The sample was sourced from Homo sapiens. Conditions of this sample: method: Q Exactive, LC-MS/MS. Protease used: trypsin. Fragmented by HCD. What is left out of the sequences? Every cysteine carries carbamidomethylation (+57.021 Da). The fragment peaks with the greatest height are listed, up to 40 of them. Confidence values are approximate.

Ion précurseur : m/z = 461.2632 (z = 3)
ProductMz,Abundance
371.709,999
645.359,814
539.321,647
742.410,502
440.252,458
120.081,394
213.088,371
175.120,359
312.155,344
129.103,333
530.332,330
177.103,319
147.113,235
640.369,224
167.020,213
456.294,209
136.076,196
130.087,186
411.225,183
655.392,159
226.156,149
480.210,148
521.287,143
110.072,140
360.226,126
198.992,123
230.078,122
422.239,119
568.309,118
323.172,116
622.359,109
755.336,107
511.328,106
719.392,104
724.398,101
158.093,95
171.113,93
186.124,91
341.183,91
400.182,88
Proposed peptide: KPDVVTPN[+0.9840]GLNVK 0.99
Organism: Homo sapiens
Explained peaks: 129.103 is y1-H2O; 130.087 is y1-NH3; 147.113 is y1; 171.113 is internal GL; 213.088 is internal PD; 226.156 is b2; 312.155 is internal PDV; 323.172 is b3-H2O; 341.183 is b3; 360.226 is y3; 371.709 is y7++; 400.182 is internal N[+0.9840]GLN; 411.225 is internal PDVV; 440.252 is b4; 511.328 is a5; 530.332 is y5; 539.321 is b5; 622.359 is b6-H2O; 640.369 is b6; 645.359 is y6; 742.410 is y7